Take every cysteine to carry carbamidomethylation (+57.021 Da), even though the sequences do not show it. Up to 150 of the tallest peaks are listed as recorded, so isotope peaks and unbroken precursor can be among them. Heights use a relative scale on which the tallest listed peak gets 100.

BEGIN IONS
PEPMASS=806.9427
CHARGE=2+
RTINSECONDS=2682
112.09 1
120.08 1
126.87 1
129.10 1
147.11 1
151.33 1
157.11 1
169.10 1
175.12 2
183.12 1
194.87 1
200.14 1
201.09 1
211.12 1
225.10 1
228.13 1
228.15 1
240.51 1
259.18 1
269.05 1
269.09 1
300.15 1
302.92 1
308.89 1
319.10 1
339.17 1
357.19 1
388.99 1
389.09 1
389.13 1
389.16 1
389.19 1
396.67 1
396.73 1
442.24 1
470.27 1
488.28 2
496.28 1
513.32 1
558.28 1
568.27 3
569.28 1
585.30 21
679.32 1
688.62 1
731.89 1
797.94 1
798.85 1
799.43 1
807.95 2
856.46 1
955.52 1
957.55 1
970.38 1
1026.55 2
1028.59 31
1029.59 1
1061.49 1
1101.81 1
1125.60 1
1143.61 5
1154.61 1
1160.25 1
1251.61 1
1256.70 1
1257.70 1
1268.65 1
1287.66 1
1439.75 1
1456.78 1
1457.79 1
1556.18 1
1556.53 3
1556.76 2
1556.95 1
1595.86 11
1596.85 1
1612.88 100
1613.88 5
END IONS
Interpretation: RAELN(deam)ASLVAQNVAR (0.99)
Chemical formula: C67H117N23O23 | Precursor error: +1.0 ppm
Fragment assignments: [(112.09, "imm R-17"), (157.11, "y(1)-18"), (175.12, "y(1)"), (211.12, "b(2)-17"), (228.15, "b(2)"), (300.15, "internal LN(deam)A"), (357.19, "b(3)"), (442.24, "y(4)-17"), (470.27, "b(4)"), (568.27, "b(5)-17"), (569.28, "b(5)-17 isotope"), (585.30, "b(5)"), (797.94, "precursor-18^2"), (856.46, "b(8)"), (955.52, "b(9)"), (957.55, "y(9)"), (1026.55, "b(10)"), (1028.59, "y(10)"), (1029.59, "y(10) isotope"), (1125.60, "y(11)-18"), (1143.61, "y(11)"), (1154.61, "b(11)"), (1256.70, "y(12)"), (1257.70, "y(12) isotope"), (1268.65, "b(12)"), (1439.75, "y(14)-17"), (1456.78, "y(14)"), (1457.79, "y(14) isotope"), (1612.88, "precursor"), (1613.88, "precursor isotope")]

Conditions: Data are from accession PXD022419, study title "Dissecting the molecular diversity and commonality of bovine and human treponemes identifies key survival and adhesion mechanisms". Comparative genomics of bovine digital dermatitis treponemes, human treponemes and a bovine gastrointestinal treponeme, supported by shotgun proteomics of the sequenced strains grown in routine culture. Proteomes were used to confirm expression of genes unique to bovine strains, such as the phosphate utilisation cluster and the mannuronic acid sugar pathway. Recorded for this sample: organism: Treponema phagedenis; material: cell pellet. Proteolytic enzyme: trypsin. Analysis was carried out on Q Exactive.